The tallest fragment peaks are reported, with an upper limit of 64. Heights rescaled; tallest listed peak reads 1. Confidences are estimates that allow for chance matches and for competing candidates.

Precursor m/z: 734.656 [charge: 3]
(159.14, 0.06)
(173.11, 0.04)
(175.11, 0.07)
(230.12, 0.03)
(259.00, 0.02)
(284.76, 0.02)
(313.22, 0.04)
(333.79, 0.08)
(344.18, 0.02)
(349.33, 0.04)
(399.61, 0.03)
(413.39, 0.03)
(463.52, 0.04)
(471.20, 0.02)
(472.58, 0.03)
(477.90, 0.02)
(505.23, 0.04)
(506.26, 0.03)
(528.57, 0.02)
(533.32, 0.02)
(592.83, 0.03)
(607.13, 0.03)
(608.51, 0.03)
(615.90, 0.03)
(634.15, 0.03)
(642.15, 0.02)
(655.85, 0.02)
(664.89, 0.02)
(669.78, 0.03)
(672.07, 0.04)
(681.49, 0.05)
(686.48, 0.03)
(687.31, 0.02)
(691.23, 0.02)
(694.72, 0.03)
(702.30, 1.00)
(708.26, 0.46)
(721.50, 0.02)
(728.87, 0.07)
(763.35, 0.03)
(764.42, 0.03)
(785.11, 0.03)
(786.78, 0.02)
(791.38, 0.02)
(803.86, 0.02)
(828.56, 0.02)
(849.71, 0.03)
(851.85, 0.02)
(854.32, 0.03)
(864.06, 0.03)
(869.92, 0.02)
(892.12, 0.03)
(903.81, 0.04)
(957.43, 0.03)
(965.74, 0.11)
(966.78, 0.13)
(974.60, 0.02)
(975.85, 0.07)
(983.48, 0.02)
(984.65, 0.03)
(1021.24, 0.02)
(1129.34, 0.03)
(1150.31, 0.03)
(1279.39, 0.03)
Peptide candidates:
1. [TMT6plex]-S[Phospho]LREEQEEEEEGSWR - very high, 99%
Modified residues: a TMT 6/10/11-plex tag on the N-terminus and phosphorylation on S1
Chemical formula: C85[13C]4H138N24[15N]O38P
Theoretical neutral mass: 2200.9477 Da
Explained intensity: 44%
Bonds covered: 8 of 14
Protein match: GRB10-interacting GYF protein 1 (GIGYF1, O75420)
Protein positions: 200-214
Protein's organism: Homo sapiens
Neutral mass: 2200.946 Da
Ions assigned: {"175.11": "y1", "505.23": "y4", "634.15": "y5", "763.35": "y6", "1021.24": "y8", "1150.31": "y9", "333.79": "b3^2+", "655.85": "b8^2+", "284.76": "b3-98^2+", "349.33": "b4-98^2+", "477.90": "b6-98^2+", "965.74": "b14-98^2+", "702.30": "parent-98^3+", "159.14": "imm. W"}

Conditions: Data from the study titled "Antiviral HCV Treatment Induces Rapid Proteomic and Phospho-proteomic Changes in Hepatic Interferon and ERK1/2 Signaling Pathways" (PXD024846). Source species: Homo sapiens. The sample: material: liver biopsy; clinical group: chronic hepatitis C virus infection; treatment: before and after direct-acting antiviral therapy mixed in TMT plex. Acquired on Orbitrap Fusion. Fragments were measured at unit resolution, so match them within 0.5 m/z.